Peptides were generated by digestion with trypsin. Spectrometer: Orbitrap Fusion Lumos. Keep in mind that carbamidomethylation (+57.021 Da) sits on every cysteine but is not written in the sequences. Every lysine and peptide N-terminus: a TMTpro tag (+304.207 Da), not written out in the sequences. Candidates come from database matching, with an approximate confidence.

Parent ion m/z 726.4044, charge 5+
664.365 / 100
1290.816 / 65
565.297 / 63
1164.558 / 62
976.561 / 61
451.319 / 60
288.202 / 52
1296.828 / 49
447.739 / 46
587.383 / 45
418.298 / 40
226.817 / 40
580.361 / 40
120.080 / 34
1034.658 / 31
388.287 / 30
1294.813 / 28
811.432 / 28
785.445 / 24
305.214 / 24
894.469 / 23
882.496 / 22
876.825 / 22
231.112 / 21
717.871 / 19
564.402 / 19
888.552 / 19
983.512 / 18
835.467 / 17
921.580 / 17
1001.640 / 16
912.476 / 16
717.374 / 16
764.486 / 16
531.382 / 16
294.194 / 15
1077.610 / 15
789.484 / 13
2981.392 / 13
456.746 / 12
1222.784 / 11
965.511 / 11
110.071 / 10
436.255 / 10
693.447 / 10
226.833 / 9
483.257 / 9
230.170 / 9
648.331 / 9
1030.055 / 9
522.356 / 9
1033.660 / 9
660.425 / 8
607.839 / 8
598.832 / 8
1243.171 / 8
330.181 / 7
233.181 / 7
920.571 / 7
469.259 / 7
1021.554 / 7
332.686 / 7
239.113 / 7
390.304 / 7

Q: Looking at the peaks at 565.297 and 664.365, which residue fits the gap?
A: Difference 99.068, in line with valine (V) (residue mass 99.068).

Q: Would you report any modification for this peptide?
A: No reportable modification.

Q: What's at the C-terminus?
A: The residue is lysine (K).

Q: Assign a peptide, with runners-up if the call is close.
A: MEVFTAPGKPTVVVDYAHTPDALEK
Estimated confidence: near certain

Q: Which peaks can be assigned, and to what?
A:
451.319: y_1+ +K
580.361: y_2+ +E
693.447: y_3+ +L
764.486: y_4+ +A
976.561: y_6+ +PD
1077.610: y_7+ +T
607.839: y_8++ +H
1030.055: y_16++
882.496: y_19+++ +PGK
436.255: b_1+ +M
565.297: b_2+ +E
664.365: b_3+ +V
811.432: b_4+ +F
912.476: b_5+ +T
983.512: b_6+ +A
785.445: b_9++ +PGK
598.832: y_8-H2O++
894.469: b_5-H2O+
965.511: b_6-H2O+
239.113: int(HT)
587.383: int(PGK)
110.071: immonium H
120.080: immonium F
305.214: intact tag